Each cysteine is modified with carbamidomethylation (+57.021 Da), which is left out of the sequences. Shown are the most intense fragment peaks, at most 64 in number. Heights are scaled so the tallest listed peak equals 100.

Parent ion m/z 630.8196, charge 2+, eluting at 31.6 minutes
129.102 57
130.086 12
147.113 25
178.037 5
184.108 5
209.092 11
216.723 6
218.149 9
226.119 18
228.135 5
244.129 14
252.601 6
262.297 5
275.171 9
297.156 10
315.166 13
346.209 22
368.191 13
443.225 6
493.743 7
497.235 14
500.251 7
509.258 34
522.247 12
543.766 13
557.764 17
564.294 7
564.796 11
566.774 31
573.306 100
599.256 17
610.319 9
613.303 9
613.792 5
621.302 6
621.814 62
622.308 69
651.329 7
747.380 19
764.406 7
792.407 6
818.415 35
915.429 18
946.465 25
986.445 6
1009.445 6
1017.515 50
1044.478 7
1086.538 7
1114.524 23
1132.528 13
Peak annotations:
m/z 147.11: y1
m/z 218.15: y2
m/z 275.17: y3
m/z 346.21: y4
m/z 497.24: y5
m/z 610.32: y6
m/z 747.38: y7
m/z 818.42: y8
m/z 946.47: y9
m/z 1017.52: y10
m/z 509.26: y10^2
m/z 573.31: y11^2
m/z 244.13: b2
m/z 315.17: b3
m/z 443.23: b4
m/z 651.33: b6
m/z 764.41: b7
m/z 915.43: b8
m/z 493.74: b9^2
m/z 522.25: b10^2
m/z 1114.52: b11
m/z 557.76: b11^2
m/z 129.10: y1-H2O
m/z 130.09: y1-NH3
m/z 500.25: y10-H2O^2
m/z 564.29: y11-H2O^2
m/z 564.80: y11-NH3^2
m/z 226.12: b2-H2O
m/z 297.16: b3-H2O
m/z 621.81: parent-H2O^2
m/z 622.31: parent-NH3^2
Top candidate: DKAQAHIEAGAK, carrying a sodium ion in place of a proton (+21.982 Da) at an undetermined site
Match confidence: 0.90
Observed mass: 1259.625 Da

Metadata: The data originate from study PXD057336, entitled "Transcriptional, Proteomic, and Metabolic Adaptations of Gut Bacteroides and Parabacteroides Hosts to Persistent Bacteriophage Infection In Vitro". Proteins were subjected to digestion with trypsin. Fragment spectra were generated by HCD and measured on Orbitrap Exploris 480.